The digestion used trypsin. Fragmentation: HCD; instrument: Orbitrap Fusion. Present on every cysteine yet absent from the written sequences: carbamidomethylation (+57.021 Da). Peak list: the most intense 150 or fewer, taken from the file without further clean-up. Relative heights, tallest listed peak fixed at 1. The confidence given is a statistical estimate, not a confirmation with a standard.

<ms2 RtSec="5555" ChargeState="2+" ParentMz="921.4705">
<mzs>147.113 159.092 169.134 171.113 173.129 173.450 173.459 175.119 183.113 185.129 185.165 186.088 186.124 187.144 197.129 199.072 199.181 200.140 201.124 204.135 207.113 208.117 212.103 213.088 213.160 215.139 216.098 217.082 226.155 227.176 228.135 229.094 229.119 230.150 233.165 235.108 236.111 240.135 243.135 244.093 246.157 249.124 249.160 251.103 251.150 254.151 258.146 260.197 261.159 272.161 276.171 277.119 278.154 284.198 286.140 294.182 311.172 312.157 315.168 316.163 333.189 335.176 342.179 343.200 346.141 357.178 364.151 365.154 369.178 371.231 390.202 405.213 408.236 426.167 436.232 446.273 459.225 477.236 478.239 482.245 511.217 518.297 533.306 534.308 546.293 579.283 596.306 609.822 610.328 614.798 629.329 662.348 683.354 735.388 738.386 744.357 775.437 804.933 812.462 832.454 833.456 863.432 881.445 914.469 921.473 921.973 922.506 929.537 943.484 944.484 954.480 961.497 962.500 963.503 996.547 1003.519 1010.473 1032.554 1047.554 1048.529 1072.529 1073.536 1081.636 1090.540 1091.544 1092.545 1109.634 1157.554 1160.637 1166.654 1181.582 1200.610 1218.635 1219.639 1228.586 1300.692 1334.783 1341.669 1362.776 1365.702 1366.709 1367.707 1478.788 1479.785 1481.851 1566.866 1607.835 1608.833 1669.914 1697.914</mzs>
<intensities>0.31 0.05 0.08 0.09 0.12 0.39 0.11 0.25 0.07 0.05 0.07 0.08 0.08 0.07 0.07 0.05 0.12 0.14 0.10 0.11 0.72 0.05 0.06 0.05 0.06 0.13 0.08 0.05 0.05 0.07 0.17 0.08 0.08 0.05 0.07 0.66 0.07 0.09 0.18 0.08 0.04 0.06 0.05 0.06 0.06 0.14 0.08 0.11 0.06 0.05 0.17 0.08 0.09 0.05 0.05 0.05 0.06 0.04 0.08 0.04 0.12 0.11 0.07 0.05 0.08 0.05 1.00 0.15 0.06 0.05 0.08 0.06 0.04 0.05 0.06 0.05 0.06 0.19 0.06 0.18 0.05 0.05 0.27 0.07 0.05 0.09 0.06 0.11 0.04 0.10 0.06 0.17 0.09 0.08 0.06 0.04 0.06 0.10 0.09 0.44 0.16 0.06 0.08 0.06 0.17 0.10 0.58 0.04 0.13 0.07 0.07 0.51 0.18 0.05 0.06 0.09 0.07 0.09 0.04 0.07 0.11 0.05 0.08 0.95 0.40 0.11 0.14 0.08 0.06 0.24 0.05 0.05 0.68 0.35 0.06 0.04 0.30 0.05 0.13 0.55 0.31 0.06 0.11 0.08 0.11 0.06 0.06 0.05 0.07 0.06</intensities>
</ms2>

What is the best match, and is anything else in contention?
1) SFELFKEEGIESISAR: 99%

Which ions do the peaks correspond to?
171.113 GI internal, 173.129 SI-CO internal, 175.119 y1, 183.113 SI-H2O internal, 199.072 ES-H2O internal, 201.124 SI internal, 207.113 a2, 208.117 a2 M+1, 215.139 EL-CO internal, 217.082 ES internal, 230.150 KE-CO internal, 233.165 LF-CO internal, 235.108 b2, 236.111 b2 M+1, 240.135 KE-H2O internal, 243.135 EL internal, 246.157 y2, 249.124 FE-CO internal, 254.151 ISA-H2O internal, 258.146 KE internal, 261.159 LF internal, 272.161 ISA internal, 276.171 FK internal, 277.119 FE internal, 316.163 y3-NH3, 333.189 y3, 346.141 b3-H2O, 364.151 b3, 365.154 b3 M+1, 390.202 FEL internal, 405.213 FKE internal, 446.273 y4, 459.225 b4-H2O, 477.236 b4, 478.239 b4 M+1, 518.297 ELFK internal, 533.306 y5, 534.308 y5 M+1, 609.822 y11(2+), 610.328 y11(2+) M+1, 662.348 y6, 683.354 y12(2+), 775.437 y7, 832.454 y8, 833.456 y8 M+1, 863.432 b7-H2O, 881.445 b7, 921.473 precursor(2+), 921.973 precursor(2+) M+1, 943.484 y9-H2O, 944.484 y9-H2O M+1, 961.497 y9, 962.500 y9 M+1, 963.503 y9 M+2, 1072.529 y10-H2O, 1073.536 y10-H2O M+1, 1090.540 y10, 1091.544 y10 M+1, 1092.545 y10 M+2, 1218.635 y11, 1219.639 y11 M+1, 1365.702 y12, 1366.709 y12 M+1, 1367.707 y12 M+2, 1478.788 y13, 1479.785 y13 M+1, 1607.835 y14, 1608.833 y14 M+1

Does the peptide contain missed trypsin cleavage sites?
1, located after K6.

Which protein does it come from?
TetR family transcriptional regulator (HMPREF0397_0081, D5RA46), residues 16 to 31.

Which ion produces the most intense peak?
m/z 364.151 corresponds to b3, i.e. the first 3 residues (SFE), charge 1+.

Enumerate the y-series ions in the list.
y1, y2, y3, y4, y5, y6, y7, y8, y9, y10, y11, y12, y13 and y14.